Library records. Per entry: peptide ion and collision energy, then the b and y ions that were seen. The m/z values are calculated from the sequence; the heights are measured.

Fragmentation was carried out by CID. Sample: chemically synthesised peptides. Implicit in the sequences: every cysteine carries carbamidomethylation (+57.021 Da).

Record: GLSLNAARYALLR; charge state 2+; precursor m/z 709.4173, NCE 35
[258.145,9] = b3
[288.203,8] = y2
[371.229,1] = b4
[392.227,1] = b8²⁺
[396.248,2] = y6²⁺
[401.287,10] = y3
[467.285,11] = y8²⁺
[472.324,16] = y4
[473.759,5] = b9²⁺
[485.272,4] = b5
[509.277,8] = b10²⁺
[524.307,6] = y9²⁺
[556.309,6] = b6
[565.819,6] = b11²⁺
[580.849,9] = y10²⁺
[622.362,2] = b12²⁺
[624.365,16] = y11²⁺
[627.346,2] = b7
[635.388,43] = y5
[680.907,30] = y12²⁺
[783.447,19] = b8
[791.489,1] = y6
[862.526,5] = y7
[933.563,8] = y8
[946.510,10] = b9
[1017.548,34] = b10
[1047.606,2] = y9
[1130.632,50] = b11
[1243.716,100] = b12

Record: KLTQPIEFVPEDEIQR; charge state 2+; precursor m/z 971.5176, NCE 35
[416.262,3] = y3
[471.293,3] = b4
[545.304,18] = y4
[660.331,7] = y5
[681.429,4] = b6
[699.369,1] = b12²⁺
[736.375,5] = y12²⁺
[789.374,2] = y6
[810.472,8] = b7
[886.427,94] = y7
[907.470,3] = y15²⁺
[957.540,7] = b8
[985.495,20] = y8
[1056.609,31] = b9
[1132.563,32] = y9
[1261.606,20] = y10
[1282.704,4] = b11
[1374.690,6] = y11
[1397.731,14] = b12
[1471.743,100] = y12
[1526.774,2] = b13
[1599.801,3] = y13
[1639.858,1] = b14
[1700.849,5] = y14
[1767.916,2] = b15
[1813.933,1] = y15

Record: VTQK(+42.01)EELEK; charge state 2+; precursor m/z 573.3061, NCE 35
[201.123,8] = b2
[276.155,8] = y2
[329.182,2] = b3
[389.239,12] = y3
[409.219,1] = y6²⁺
[473.248,100] = y7²⁺
[499.287,22] = b4
[500.253,8] = b8²⁺
[518.282,18] = y4
[523.772,63] = y8²⁺
[628.330,9] = b5
[647.325,36] = y5
[757.373,9] = b6
[817.430,51] = y6
[870.457,14] = b7
[945.489,51] = y7
[999.499,20] = b8
[1046.536,5] = y8

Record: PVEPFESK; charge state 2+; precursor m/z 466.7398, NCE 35
[147.113,2] = y1
[197.128,37] = b2
[234.145,30] = y2
[326.171,35] = b3
[363.187,2] = y3
[418.213,3] = y7²⁺
[423.224,6] = b4
[510.256,1] = y4
[570.292,4] = b5
[607.309,78] = y5
[699.335,36] = b6
[736.351,100] = y6
[786.367,3] = b7
[835.420,19] = y7

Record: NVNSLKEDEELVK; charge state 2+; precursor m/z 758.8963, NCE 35
[214.119,1] = b2
[246.181,2] = y2
[359.265,5] = y3
[415.194,1] = b4
[431.214,1] = y7²⁺
[488.308,7] = y4
[515.246,2] = b9²⁺
[595.319,6] = y10²⁺
[617.350,11] = y5
[636.309,2] = b11²⁺
[652.341,100] = y11²⁺
[656.373,17] = b6
[685.844,2] = b12²⁺
[701.875,53] = y12²⁺
[732.377,20] = y6
[785.415,3] = b7
[861.420,50] = y7
[900.442,6] = b8
[1029.485,3] = b9
[1158.527,5] = b10
[1271.611,5] = b11
[1303.674,32] = y11
[1370.680,16] = b12

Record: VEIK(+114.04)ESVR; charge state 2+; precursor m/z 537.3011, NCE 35
[175.119,4] = y1
[229.118,22] = b2
[274.187,5] = y2
[342.202,4] = b3
[357.195,3] = b5²⁺
[361.219,13] = y3
[366.704,3] = y5²⁺
[423.246,100] = y6²⁺
[487.767,8] = y7²⁺
[490.262,26] = y4
[584.340,10] = b4
[713.383,7] = b5
[732.400,36] = y5
[800.415,3] = b6
[845.484,37] = y6
[899.483,8] = b7
[974.527,2] = y7

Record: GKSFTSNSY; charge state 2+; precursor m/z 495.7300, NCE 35
[182.081,52] = y1
[186.124,19] = b2
[269.113,49] = y2
[273.156,4] = b3
[383.156,14] = y3
[405.193,29] = b8²⁺
[420.224,100] = b4
[467.219,3] = y8²⁺
[470.188,42] = y4
[521.272,51] = b5
[571.236,94] = y5
[608.304,22] = b6
[718.304,7] = y6
[722.347,48] = b7
[805.336,29] = y7
[809.379,90] = b8

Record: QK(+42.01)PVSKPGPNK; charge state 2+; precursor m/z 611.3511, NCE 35
[299.171,26] = b2
[355.713,2] = b6²⁺
[462.269,23] = y9²⁺
[495.293,2] = b4
[512.283,16] = y5
[538.298,16] = b10²⁺
[547.322,8] = y10²⁺
[582.325,2] = b5
[640.378,4] = y6
[710.420,2] = b6
[727.410,11] = y7
[826.478,2] = y8
[923.531,100] = y9
[1075.589,1] = b10
[1093.636,1] = y10